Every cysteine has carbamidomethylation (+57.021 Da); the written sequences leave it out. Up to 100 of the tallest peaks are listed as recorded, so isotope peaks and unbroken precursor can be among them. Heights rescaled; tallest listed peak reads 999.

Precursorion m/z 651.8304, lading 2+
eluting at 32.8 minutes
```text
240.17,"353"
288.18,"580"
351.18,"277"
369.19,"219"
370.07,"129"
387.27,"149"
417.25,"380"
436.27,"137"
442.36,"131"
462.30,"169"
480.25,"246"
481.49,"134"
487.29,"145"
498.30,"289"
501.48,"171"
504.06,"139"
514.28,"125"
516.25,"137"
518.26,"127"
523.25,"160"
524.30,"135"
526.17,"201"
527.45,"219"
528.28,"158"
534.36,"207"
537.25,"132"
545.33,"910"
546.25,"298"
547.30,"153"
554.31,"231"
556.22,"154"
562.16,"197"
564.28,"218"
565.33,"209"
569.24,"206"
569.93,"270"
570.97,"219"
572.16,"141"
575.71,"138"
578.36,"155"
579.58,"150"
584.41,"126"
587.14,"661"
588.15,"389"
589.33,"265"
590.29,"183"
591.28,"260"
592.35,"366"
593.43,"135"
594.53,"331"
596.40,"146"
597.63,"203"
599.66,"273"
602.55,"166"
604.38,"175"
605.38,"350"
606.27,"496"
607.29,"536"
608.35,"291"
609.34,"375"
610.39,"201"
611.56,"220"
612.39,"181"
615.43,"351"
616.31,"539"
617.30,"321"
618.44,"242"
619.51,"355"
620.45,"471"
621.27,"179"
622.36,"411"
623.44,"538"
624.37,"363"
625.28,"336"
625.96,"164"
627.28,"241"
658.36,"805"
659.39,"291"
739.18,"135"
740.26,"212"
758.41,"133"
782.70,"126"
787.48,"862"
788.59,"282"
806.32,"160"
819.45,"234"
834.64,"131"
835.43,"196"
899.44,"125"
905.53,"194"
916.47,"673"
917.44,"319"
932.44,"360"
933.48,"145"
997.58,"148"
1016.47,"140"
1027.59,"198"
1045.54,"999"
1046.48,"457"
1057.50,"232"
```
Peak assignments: b2-H2O (240.17); y2 (288.18); b3-H2O (369.19); b3 (387.27); y3 (417.25); b4-H2O (498.30); b4 (516.25); y4 (545.33); y4 isotope (546.25); b5-H2O (627.28); y5 (658.36); y5 isotope (659.39); b6 (758.41); y6 (787.48); y6 isotope (788.59); y7-NH3 (899.44); y7 (916.47); y7 isotope (917.44); y8 (1045.54); y8 isotope (1046.48)
Plausible peptides:
1. EKEEELQELR | 0.99
Modified residues: none; Formula: C54H91N15O22; Theoretical neutral mass: 1301.6463 Da; Error: -0.0 ppm; Bonds covered: 7 of 9; Taxon: Trypanosoma cruzi

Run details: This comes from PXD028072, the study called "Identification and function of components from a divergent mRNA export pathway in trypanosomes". The sample material stems from Trypanosoma cruzi Dm28c. Affinity-purified proteins were run into 4–12% NuPAGE gel, silver-stained, excised and digested in-gel with trypsin; peptides were analysed by nano LC-MS/MS on C18 with an Orbitrap (data-dependent CID). Proteins were digested with trypsin. The instrument in this experiment was LTQ Orbitrap XL ETD. Expect fragment mass errors of up to 0.5 m/z.